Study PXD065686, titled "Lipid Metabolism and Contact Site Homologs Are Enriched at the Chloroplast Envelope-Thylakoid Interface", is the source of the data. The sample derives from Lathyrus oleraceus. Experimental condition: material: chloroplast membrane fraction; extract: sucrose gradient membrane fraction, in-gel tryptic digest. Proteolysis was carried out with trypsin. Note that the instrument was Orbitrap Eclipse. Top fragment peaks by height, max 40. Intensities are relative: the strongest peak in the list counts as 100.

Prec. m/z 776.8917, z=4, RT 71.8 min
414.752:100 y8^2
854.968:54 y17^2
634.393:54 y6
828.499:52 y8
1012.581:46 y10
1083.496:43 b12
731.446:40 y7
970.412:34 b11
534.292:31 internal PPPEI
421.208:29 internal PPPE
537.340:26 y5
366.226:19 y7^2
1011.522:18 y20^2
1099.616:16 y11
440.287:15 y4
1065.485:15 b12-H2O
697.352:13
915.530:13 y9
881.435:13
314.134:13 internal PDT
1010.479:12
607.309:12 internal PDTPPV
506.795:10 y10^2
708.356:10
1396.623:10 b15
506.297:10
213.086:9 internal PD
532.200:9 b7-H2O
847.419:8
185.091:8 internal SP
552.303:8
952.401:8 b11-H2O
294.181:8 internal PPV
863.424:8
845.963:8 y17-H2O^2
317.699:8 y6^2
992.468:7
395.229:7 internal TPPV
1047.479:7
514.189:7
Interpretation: SGSGSSSPPPEIPDTPPVTSQSPSPPPPPPVK
Reliability: 90%
Modifications: none
Chemical formula: C137H214N34O48
Monoisotopic mass: 3103.5350 Da
Precursor mass error: +0.9 ppm
Bond coverage: 11 of 31
Neutral mass: 3103.538 Da
Residues the ladder does not order: S1-E11, P13-T15, P16-Q21, P29-K32